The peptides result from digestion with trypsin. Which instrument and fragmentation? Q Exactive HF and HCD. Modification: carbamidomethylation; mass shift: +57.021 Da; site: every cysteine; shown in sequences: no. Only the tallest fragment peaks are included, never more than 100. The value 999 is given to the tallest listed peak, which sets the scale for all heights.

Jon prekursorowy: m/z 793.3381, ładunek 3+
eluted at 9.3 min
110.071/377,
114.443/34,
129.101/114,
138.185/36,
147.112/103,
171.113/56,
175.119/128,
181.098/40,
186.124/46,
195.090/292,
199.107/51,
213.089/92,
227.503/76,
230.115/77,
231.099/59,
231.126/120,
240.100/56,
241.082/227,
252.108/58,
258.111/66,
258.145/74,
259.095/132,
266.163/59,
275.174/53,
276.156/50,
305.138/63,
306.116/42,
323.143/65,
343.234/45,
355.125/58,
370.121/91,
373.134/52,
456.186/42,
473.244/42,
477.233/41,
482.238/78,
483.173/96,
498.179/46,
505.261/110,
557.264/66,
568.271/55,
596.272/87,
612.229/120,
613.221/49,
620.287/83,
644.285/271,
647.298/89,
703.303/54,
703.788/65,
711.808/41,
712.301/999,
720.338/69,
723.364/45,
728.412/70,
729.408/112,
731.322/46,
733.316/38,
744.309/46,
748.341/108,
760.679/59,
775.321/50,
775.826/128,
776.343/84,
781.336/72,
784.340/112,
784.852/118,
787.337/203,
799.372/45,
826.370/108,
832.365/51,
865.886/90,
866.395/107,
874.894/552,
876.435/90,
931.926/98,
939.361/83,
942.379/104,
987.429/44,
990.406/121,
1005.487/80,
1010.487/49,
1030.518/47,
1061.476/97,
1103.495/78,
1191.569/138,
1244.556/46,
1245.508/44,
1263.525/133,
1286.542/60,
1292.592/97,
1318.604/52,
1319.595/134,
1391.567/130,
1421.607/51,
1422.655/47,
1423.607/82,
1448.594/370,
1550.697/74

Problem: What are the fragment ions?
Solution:
129.10,y1-H2O
147.11,y1
230.12,a2
240.10,b2-H2O
241.08,b2-NH3
258.11,b2
258.15,y2-H2O
276.16,y2
355.13,int EEN-H2O
370.12,b3-NH3
373.13,int EEN
498.18,b4-H2O
505.26,y4
596.27,y10 2+
612.23,b5-H2O
613.22,b5-NH3
620.29,y5
731.32,y6-NH3
748.34,y6
787.34,precursor-H2O 3+
826.37,y14 2+
865.89,y15-H2O 2+
866.40,y15-NH3 2+
874.89,y15 2+
876.44,y7
931.93,y16 2+
939.36,b8-H2O
987.43,y17-H2O 2+
1005.49,y8
1191.57,y10
1292.59,y11
1550.70,y13

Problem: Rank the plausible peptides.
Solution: QEEENPTEETGEEKQDTQEK
Chance of being right: 0.99
Alternative assignments: none

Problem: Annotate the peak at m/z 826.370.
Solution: What appears at m/z 826.370 is y14 2+, namely the last 14 residues (TEETGEEKQDTQEK), charge 2+.

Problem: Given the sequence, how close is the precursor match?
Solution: The calculated value is m/z 793.3420, and the resulting error is -4.9 ppm.

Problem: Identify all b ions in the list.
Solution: b2.